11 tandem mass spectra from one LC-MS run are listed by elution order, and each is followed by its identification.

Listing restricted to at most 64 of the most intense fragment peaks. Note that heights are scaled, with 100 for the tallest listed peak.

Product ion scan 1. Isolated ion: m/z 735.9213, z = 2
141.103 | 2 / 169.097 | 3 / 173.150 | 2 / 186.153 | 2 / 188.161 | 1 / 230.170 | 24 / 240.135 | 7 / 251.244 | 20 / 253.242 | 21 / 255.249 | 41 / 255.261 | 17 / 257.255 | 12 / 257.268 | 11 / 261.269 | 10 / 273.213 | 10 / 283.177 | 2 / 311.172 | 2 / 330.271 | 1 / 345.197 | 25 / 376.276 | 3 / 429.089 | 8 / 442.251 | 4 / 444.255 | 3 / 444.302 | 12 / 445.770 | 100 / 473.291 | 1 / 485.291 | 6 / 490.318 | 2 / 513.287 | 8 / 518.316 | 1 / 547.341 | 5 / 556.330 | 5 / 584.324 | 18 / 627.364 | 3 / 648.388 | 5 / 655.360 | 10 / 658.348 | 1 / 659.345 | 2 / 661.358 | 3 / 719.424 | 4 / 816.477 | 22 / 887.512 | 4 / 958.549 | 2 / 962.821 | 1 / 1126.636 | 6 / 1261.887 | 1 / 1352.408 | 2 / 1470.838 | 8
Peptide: [+229.1629]-DPAAAPATGNK[+229.1629] (near certain)
Molecular formula: C58[13C]8H109N15[15N]2O20; Calculated monoisotopic mass: 1469.8244 Da
Peak assignments: y1 376.276 | y2 490.318 | y3 547.341 | y4 648.388 | y5 719.424 | y6 816.477 | y7 887.512 | y8 958.549 | y10 1126.636 | b1 345.197 | b2 442.251 | b3 513.287 | b4 584.324 | b5 655.360 | y2-NH3 473.291 | a3 485.291 | a4 556.330 | a5 627.364 | precursor 1470.838 | int(PAA) 240.135 | int(PAAA) 311.172 | tag ion 230.170

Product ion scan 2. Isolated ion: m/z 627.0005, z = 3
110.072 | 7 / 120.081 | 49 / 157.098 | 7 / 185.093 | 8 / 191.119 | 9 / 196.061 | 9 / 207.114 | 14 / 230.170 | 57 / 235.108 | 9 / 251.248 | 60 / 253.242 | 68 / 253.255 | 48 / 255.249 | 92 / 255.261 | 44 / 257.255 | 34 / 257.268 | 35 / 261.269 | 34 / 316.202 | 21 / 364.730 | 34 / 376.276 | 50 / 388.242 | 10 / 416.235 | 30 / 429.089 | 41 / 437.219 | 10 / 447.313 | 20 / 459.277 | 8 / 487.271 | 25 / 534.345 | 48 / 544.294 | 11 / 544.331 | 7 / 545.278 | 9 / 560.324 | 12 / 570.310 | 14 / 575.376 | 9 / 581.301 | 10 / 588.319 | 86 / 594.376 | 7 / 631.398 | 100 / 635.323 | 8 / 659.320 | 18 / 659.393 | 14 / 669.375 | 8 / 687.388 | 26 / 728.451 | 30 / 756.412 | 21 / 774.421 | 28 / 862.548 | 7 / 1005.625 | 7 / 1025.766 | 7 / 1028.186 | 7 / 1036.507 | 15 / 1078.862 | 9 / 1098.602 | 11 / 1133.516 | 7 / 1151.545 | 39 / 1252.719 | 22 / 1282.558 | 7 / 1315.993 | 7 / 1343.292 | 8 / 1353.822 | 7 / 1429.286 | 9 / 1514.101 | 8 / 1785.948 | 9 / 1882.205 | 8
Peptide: [+229.1629]-GEATVSFDDPPSAK[+229.1629] (near certain)
Molecular formula: C77[13C]8H133N17[15N]2O28; Calculated monoisotopic mass: 1877.9777 Da
Peak assignments: y1 376.276 | y2 447.313 | y3 534.345 | y4 631.398 | y4++ 316.202 | y5 728.451 | y5++ 364.730 | b2 416.235 | b3 487.271 | b4 588.319 | b5 687.388 | b6 774.421 | b8 1036.507 | b9 1151.545 | b4-H2O 570.310 | b5-H2O 669.375 | b6-H2O 756.412 | a2 388.242 | a3 459.277 | a4 560.324 | a5 659.393 | int(PS-CO) 157.098 | int(PS) 185.093 | int(SF-CO) 207.114 | int(SF) 235.108 | imm(F) 120.081 | tag ion 230.170

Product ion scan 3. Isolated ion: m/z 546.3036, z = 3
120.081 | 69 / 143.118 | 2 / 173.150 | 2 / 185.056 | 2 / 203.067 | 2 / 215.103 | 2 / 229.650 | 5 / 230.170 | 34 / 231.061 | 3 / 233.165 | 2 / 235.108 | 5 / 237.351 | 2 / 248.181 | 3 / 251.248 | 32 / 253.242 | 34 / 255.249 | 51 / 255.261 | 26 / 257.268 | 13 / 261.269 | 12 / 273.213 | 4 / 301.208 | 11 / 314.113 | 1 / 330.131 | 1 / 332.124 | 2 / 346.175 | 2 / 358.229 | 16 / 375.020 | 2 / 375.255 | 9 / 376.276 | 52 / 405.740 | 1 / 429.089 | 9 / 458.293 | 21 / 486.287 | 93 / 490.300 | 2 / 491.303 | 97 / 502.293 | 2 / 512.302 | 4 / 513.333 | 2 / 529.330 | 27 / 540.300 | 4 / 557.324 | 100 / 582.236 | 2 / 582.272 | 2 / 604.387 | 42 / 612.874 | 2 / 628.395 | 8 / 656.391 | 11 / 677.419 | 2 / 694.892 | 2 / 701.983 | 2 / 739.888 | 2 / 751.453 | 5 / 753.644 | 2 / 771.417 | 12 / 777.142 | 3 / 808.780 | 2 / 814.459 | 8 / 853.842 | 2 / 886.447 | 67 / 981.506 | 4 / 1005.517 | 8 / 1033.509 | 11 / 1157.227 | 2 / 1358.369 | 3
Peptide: [+229.1629]-AGQAVDDFIDK[+229.1629] (near certain)
Molecular formula: C67[13C]8H119N15[15N]2O23; Calculated monoisotopic mass: 1635.8874 Da
Peak assignments: y1 376.276 | y2 491.303 | y3 604.387 | y4 751.453 | y6 981.506 | b1 301.208 | b2 358.229 | b3 486.287 | b4 557.324 | b5 656.391 | b6 771.417 | b7 886.447 | b8 1033.509 | a1 273.213 | a3 458.293 | a4 529.330 | a5 628.395 | a8 1005.517 | precursor-H2O+++ 540.300 | int(DD-CO) 203.067 | int(VD) 215.103 | int(DD) 231.061 | int(VDD) 330.131 | imm(F) 120.081 | tag ion 230.170

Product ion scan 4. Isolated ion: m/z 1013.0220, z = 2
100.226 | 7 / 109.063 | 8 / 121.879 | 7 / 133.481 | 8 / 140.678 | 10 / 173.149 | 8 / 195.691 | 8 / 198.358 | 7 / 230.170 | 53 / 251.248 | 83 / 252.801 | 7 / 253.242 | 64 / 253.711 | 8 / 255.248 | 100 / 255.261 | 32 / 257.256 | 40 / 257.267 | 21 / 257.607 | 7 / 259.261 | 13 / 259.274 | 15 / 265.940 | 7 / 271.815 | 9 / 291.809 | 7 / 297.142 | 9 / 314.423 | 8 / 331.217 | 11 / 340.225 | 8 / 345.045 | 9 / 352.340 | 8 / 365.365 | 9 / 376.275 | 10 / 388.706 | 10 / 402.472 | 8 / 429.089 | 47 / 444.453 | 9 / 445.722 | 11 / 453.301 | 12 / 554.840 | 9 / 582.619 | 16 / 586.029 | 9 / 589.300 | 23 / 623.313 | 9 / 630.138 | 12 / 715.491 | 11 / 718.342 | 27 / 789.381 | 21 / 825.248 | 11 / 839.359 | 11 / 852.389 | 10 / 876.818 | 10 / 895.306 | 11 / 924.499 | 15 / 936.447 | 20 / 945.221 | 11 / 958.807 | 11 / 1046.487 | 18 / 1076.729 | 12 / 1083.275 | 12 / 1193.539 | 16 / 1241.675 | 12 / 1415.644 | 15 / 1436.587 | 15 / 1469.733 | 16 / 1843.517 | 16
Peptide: [+229.1629]-TEEEAFAWNNEVK[+229.1629] (very likely)
Molecular formula: C85[13C]8H139N19[15N]2O29; Calculated monoisotopic mass: 2024.0257 Da
Peak assignments: y1 376.275 | b1 331.217 | b3 589.300 | b4 718.342 | b5 789.381 | b6 936.447 | tag ion 230.170

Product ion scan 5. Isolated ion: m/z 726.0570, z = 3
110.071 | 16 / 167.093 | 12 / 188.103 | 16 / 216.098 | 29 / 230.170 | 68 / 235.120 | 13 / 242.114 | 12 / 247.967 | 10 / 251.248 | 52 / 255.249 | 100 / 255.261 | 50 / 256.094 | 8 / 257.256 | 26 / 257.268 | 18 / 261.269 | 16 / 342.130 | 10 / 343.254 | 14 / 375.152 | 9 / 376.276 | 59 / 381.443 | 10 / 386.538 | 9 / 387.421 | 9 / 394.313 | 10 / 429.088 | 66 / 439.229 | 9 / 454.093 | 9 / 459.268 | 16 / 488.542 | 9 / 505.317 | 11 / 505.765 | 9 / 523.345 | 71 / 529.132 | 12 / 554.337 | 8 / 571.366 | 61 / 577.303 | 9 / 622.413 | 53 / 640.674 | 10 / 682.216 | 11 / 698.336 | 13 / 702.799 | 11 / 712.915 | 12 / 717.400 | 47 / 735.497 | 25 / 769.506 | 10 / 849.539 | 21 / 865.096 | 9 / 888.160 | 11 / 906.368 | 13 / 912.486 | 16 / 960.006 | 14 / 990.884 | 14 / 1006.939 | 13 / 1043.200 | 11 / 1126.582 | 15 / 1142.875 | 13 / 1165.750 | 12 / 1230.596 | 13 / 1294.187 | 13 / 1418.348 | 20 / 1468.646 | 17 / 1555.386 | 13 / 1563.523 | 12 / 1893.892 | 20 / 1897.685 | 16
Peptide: [+229.1629]-LLDPEDVDVPHPDEK[+229.1629] (near certain)
Molecular formula: C91[13C]8H156N20[15N]2O32; Calculated monoisotopic mass: 2175.1465 Da
Peak assignments: y1 376.276 | y2 505.317 | y4 717.400 | b1 343.254 | b3 571.366 | b6 912.486 | b8 1126.582 | imm(H) 110.071 | tag ion 230.170

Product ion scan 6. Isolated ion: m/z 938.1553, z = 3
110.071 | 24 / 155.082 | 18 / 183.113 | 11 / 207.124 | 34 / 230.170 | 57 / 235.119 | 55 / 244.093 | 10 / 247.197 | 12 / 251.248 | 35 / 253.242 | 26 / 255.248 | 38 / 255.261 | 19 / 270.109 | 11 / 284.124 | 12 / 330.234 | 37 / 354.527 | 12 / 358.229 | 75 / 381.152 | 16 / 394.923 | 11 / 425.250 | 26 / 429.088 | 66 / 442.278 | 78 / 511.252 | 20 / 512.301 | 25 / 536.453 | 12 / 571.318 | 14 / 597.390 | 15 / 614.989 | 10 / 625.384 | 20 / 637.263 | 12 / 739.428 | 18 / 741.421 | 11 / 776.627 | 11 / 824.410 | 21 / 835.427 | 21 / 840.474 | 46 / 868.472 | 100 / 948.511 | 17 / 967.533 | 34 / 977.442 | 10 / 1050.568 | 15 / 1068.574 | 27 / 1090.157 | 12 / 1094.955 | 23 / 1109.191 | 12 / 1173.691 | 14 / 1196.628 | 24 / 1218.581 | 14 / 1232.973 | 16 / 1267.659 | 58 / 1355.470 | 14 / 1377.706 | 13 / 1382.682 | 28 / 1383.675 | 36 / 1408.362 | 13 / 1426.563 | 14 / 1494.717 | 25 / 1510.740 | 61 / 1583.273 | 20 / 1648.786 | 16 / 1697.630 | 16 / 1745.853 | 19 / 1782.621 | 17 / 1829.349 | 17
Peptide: [+229.1629]-QPGIGGEVTPHQDATFLYTEPLGR (near certain)
Molecular formula: C123[13C]4H195N32[15N]O39; Calculated monoisotopic mass: 2811.4394 Da
Peak assignments: y4 442.278 | y5 571.318 | y7 835.427 | y8 948.511 | y10 1196.628 | y11 1267.659 | y12 1382.682 | y13 1510.740 | y14++ 824.410 | b1 358.229 | b3 512.301 | b4 625.384 | b6 739.428 | b7 868.472 | b8 967.533 | b9 1068.574 | y4-NH3 425.250 | b9-H2O 1050.568 | a1 330.234 | a4 597.390 | a7 840.474 | int(PG) 155.082 | int(PH-CO) 207.124 | int(PH) 235.119 | int(QD) 244.093 | int(HQD) 381.152 | int(PGIGGE) 511.252 | imm(H) 110.071 | tag ion 230.170 | y12 M+1 1383.675

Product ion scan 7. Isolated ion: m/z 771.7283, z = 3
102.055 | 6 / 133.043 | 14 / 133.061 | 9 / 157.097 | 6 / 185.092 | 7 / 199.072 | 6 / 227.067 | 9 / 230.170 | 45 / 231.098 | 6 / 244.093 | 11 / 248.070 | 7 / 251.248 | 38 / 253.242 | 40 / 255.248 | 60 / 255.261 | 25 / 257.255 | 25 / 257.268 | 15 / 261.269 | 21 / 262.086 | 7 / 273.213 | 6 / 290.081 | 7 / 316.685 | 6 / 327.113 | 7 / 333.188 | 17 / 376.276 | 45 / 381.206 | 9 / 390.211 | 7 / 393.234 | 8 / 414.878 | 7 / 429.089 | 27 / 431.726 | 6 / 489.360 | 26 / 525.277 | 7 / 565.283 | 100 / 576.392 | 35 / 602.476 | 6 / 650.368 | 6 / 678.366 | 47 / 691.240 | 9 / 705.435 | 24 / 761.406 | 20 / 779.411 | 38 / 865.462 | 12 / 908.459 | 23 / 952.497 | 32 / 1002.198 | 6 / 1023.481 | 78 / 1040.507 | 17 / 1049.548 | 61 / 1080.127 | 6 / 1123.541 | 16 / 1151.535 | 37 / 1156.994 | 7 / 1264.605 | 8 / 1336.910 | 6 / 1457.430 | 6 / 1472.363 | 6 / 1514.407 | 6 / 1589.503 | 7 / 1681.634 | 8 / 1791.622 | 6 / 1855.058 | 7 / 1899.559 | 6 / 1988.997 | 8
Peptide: [+229.1629]-YGDLTEDQLPSC[+57.0215]ESLK[+229.1629] (near certain)
Molecular formula: C94[13C]8H163N21[15N]2O35S; Calculated monoisotopic mass: 2312.1612 Da
Peak assignments: y1 376.276 | y2 489.360 | y3 576.392 | y4 705.435 | y5 865.462 | y6 952.497 | y7 1049.548 | y7++ 525.277 | b1 393.234 | b3 565.283 | b4 678.366 | b5 779.411 | b6 908.459 | b7 1023.481 | b8 1151.535 | b5-H2O 761.406 | a4 650.368 | a8 1123.541 | int(PS-CO) 157.097 | int(PS) 185.092 | int(TE) 231.098 | int(DQ) 244.093 | int(SC[+57.0215]) 248.070 | int(C[+57.0215]E-CO) 262.086 | int(C[+57.0215]E) 290.081 | imm(E) 102.055 | imm(C(cam)) 133.043 | tag ion 230.170

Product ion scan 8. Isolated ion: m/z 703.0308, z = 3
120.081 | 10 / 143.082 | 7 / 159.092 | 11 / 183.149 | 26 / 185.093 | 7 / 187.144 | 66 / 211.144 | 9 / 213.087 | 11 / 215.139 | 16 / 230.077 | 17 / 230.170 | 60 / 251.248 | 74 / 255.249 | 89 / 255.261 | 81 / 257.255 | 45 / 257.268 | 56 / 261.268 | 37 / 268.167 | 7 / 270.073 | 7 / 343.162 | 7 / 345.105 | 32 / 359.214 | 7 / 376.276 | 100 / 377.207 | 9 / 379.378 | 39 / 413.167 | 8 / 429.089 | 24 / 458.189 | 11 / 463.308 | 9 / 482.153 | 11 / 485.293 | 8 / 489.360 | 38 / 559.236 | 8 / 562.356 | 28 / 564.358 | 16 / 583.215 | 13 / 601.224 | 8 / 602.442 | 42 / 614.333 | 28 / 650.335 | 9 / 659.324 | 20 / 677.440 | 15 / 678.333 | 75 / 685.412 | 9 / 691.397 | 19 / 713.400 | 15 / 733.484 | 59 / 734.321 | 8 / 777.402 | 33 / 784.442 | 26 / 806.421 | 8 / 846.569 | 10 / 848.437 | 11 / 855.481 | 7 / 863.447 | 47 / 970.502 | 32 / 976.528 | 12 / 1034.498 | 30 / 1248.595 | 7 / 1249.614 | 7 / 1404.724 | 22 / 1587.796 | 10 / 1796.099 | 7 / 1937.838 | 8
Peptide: [+229.1629]-M[+15.9949]ATEVAADPLGDEWK[+229.1629] (near certain)
Molecular formula: C87[13C]8H149N19[15N]2O30S; Calculated monoisotopic mass: 2106.0709 Da
Peak assignments: y1 376.276 | y2 562.356 | y3 691.397 | y4 806.421 | y5 863.447 | y6 976.528 | b1 377.207 | b4 678.333 | b5 777.402 | b6 848.437 | b8 1034.498 | b3-CH4SO 485.293 | b4-CH4SO 614.333 | b5-CH4SO 713.400 | b6-CH4SO 784.442 | b7-CH4SO 855.481 | b8-CH4SO 970.502 | a4 650.335 | int(PLG) 268.167 | imm(W) 159.092 | tag ion 230.170

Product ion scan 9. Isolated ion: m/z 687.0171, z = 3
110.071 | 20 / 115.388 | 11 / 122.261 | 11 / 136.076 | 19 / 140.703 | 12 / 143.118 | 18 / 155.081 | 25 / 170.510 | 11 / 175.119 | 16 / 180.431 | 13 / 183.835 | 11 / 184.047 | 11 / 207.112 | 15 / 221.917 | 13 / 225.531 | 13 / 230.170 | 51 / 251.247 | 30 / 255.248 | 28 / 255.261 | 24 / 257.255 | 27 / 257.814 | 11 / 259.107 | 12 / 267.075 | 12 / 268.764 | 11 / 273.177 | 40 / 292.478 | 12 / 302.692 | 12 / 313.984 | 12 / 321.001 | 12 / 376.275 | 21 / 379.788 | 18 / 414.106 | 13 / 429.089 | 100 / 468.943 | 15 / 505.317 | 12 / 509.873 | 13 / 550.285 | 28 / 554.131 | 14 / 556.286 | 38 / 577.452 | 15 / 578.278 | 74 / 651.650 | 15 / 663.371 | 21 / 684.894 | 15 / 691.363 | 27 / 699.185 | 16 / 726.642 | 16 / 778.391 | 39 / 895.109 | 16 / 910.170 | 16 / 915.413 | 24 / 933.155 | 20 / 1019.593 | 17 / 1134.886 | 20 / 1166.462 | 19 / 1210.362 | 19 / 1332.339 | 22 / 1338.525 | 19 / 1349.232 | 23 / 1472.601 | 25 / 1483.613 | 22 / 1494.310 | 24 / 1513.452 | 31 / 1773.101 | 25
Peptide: [+229.1629]-STC[+57.0215]ISPGIVETEFAYR (very likely)
Molecular formula: C88[13C]4H144N21[15N]O29S; Calculated monoisotopic mass: 2058.0295 Da
Peak assignments: y1 175.119 | y4 556.286 | y7 915.413 | b3 578.278 | b4 691.363 | b5 778.391 | a3 550.285 | a4 663.371 | imm(Y) 136.076 | tag ion 230.170

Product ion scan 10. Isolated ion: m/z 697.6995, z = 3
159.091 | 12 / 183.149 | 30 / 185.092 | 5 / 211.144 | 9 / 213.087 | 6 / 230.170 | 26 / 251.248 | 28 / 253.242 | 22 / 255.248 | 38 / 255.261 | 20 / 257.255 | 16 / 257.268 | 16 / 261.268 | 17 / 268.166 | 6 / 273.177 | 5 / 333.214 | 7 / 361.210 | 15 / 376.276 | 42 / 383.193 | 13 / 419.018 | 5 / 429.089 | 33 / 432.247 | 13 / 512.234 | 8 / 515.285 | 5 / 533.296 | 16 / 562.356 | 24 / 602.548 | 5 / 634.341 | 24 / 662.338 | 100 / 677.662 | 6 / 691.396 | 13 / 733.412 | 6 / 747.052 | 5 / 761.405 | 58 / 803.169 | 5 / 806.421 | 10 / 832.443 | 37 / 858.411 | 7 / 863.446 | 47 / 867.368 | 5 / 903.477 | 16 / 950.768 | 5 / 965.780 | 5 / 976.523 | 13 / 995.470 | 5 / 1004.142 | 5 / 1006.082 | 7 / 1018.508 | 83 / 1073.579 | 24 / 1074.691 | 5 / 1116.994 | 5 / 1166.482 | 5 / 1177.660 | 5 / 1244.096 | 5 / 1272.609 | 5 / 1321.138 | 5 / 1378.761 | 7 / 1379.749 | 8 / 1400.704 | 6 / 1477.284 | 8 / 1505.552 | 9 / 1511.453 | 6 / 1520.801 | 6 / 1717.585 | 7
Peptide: [+229.1629]-MATEVAADPLGDEWK[+229.1629] (near certain)
Molecular formula: C87[13C]8H149N19[15N]2O29S; Calculated monoisotopic mass: 2090.0760 Da
Peak assignments: y1 376.276 | y2 562.356 | y3 691.396 | y4 806.421 | y5 863.446 | y6 976.523 | y7 1073.579 | b1 361.210 | b2 432.247 | b3 533.296 | b4 662.338 | b5 761.405 | b6 832.443 | b7 903.477 | b8 1018.508 | b12 1400.704 | b3-H2O 515.285 | a1 333.214 | a4 634.341 | a5 733.412 | int(PL-CO) 183.149 | int(DP-CO) 185.092 | int(PL) 211.144 | int(DP) 213.087 | int(PLG) 268.166 | int(DPLG) 383.193 | int(PLGDE) 512.234 | imm(W) 159.091 | tag ion 230.170

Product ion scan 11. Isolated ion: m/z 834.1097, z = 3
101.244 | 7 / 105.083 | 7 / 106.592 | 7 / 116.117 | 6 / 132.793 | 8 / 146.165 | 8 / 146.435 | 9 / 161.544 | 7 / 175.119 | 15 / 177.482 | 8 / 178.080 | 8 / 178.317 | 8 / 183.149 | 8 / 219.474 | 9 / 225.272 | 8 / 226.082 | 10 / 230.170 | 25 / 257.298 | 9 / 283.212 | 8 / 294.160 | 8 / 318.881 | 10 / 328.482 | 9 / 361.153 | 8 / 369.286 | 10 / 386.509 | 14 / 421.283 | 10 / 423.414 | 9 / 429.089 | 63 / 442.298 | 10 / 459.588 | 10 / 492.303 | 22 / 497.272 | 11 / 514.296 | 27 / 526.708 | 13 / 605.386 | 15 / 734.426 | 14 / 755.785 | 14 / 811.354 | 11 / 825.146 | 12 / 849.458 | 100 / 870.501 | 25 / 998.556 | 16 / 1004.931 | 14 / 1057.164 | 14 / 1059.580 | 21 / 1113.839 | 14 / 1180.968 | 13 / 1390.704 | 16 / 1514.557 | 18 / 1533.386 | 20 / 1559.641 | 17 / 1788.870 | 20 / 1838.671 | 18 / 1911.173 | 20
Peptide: [+229.1629]-YVLEDPLAEENQGSVIPIER (very likely)
Molecular formula: C108[13C]4H179N26[15N]O37; Calculated monoisotopic mass: 2499.3060 Da
Peak assignments: y1 175.119 | y4 514.296 | y8 870.501 | y9 998.556 | b2 492.303 | b3 605.386 | b4 734.426 | b5 849.458 | b7 1059.580 | y4-NH3 497.272 | tag ion 230.170

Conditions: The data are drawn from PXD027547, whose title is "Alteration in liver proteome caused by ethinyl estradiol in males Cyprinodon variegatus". Organism of origin: Cyprinodon variegatus. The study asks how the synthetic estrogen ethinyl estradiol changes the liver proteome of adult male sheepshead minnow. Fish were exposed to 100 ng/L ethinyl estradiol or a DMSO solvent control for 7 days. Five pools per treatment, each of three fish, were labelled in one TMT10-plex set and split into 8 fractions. Conditions of this sample: run type: fraction series; material: liver; sex: male; TMT mix: 5 ethinyl estradiol 100 ng/L pools and 5 solvent control (DMSO) pools; time: 7 days exposure. The proteins were cleaved with trypsin. What were the spectra measured on? LTQ Orbitrap Elite.